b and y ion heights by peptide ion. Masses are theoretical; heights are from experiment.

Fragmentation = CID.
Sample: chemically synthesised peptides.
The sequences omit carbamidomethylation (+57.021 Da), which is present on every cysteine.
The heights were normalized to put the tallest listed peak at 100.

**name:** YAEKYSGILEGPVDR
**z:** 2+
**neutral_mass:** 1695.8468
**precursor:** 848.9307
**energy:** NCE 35
[1042.553,100] y10
[1205.616,91] y11
[543.289,67] y5
[785.415,62] y7
[955.521,45] y9
[1154.573,40] b10
[655.309,37] b5
[672.331,29] y6
[667.359,26] y12++
[731.880,25] y13++
[912.446,25] b8
[1522.742,19] b14
[1025.530,18] b9
[742.341,17] b6
[898.499,13] y8
[492.245,10] b4
[799.362,10] b7
[364.150,9] b3
[486.267,9] y4
[767.399,9] y14++
[1211.594,8] b11
[1333.711,8] y12
[654.827,6] b12++
[603.312,4] y11++
[1407.715,4] b13
[761.875,3] b14++
[290.146,2] y2
[521.780,2] y10++
[606.301,2] b11++
[704.361,2] b13++
[1462.754,2] y13
[456.727,1] b8++

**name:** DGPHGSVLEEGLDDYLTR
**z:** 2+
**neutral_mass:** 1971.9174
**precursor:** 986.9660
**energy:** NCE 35
[929.453,100] y17++
[1323.643,28] y11
[852.415,25] y15++
[952.473,20] y8
[1566.765,20] y14
[1210.559,17] y10
[552.314,15] y4
[1081.516,15] y9
[667.341,13] y5
[1306.591,11] b13
[892.416,10] b9
[1021.458,10] b10
[1422.711,10] y12
[900.942,9] y16++
[1421.618,9] b14
[763.373,8] b8
[1509.743,8] y13
[650.289,6] b7
[1191.564,6] b12
[782.368,5] y6
[407.167,3] b4
[895.452,3] y7
[1703.823,3] y15
[464.189,2] b5
[551.221,2] b6
[1078.480,2] b11
[389.251,1] y3
[1697.765,1] b16

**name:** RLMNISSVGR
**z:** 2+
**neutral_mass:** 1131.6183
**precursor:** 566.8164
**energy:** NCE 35
[976.524,100] y9
[958.514,69] b9
[863.440,62] y8
[901.492,62] b8
[715.392,46] b6
[802.424,46] b7
[505.273,31] y5
[515.276,31] b4
[628.360,31] b5
[175.119,23] y1
[618.357,23] y6
[732.400,23] y7
[314.684,15] b5++
[401.233,15] b3
[418.241,15] y4
[253.140,8] y5++
[331.209,8] y3
[488.766,8] y9++

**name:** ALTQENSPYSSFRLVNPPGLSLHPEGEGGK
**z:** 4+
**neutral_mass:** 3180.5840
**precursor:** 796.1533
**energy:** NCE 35
[923.458,100] y9
[880.445,90] y25+++
[842.431,58] y24+++
[999.828,52] y28+++
[813.420,43] y23+++
[687.854,42] y14++
[966.146,35] y27+++
[744.352,30] b7
[741.355,25] b13++
[726.715,19] y21+++
[847.431,14] b15++
[673.315,13] y7
[781.069,13] y22+++
[697.704,12] y20+++
[639.328,9] y13++
[904.452,9] b16++
[543.277,7] b5
[668.694,7] y19+++
[837.099,7] b23+++
[657.320,4] b6
[810.374,4] y8
[850.952,4] y17++
[405.691,3] y8++
[458.905,3] y14+++
[619.671,3] y18+++
[912.464,3] b25+++
[931.472,3] b26+++
[974.486,3] b27+++
[1001.505,3] b18++
[1010.490,3] y10
[1012.500,3] b29+++
[1089.569,3] y21++
[414.235,1] b4
[505.749,1] y10++
[562.291,1] y11++
[590.801,1] y12++
[869.450,1] b24+++
[929.003,1] y18++
[952.979,1] b17++
[993.493,1] b28+++
[1004.468,1] b9
[1086.558,1] b20++
[1219.627,1] y23++
[1277.648,1] y13

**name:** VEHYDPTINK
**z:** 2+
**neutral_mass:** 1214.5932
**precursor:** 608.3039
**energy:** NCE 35
[494.248,100] y8++
[572.340,68] y5
[644.267,48] b5
[850.430,24] y7
[366.177,15] b3
[687.367,13] y6
[558.770,8] y9++
[955.452,8] b8
[261.156,6] y2
[529.241,6] b4
[987.489,5] y8
[741.320,3] b6
[842.368,3] b7
[1069.495,3] b9
[229.118,2] b2
[374.240,2] y3
[425.719,2] y7++
[475.287,1] y4
[535.251,1] b9++